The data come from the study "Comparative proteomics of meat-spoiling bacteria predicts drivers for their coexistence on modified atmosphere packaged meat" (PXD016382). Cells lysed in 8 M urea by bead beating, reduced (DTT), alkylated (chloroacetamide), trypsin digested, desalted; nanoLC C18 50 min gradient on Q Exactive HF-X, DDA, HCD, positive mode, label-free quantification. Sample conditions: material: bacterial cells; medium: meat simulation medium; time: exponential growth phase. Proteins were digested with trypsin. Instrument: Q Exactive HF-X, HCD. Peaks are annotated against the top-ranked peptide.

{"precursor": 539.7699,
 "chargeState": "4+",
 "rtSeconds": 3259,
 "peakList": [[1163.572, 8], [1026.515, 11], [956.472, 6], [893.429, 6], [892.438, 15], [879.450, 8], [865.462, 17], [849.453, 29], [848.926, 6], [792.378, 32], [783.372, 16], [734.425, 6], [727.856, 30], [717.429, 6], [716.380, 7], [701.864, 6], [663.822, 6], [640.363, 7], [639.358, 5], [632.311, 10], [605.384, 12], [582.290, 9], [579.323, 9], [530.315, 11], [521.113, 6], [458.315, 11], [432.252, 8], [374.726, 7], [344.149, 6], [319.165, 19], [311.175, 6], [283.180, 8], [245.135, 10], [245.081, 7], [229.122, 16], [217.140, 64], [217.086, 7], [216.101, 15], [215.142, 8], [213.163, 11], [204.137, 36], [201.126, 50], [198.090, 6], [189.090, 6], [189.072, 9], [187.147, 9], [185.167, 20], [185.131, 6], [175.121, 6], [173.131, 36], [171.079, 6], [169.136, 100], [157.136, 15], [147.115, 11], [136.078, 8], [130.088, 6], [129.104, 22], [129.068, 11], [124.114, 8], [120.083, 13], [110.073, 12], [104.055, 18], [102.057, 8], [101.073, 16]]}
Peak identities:
147.115  y1+
204.137  y2+
319.165  y3+
432.252  y4+
579.323  y5+
716.380  y6+
879.450  y7+
1026.515  y8+
1163.572  y9+
582.290  y9++
663.822  y10++
727.856  y12++
792.378  y13++
848.926  y14++
892.438  y15++
956.472  y17++
245.135  b2+
129.104  y1-H2O+
130.088  y1-NH3+
783.372  y13-H2O++
217.140  a2+
198.090  GAS-H2O internal
216.101  GAS internal
102.057  E immonium
104.055  M immonium
110.073  H immonium
120.083  F immonium
136.078  Y immonium
Proposed peptide: LMGASIEGAYHFYHFIDGK - 0.99
Modifications: none; Calculated monoisotopic mass: 2155.0197 Da; Cleavages seen: 15 of 18; Order not fixed by the main ion series: L1-M2, G3-A4, G8-A9
Apparently also in the isolation window: DLDEFGIIR/2 at m/z 539.29, with y1+ 175.121, b2+ 229.122, b3+ 344.149, y4+ 458.315, y5+ 605.384, y6+ 734.425, y7+ 849.453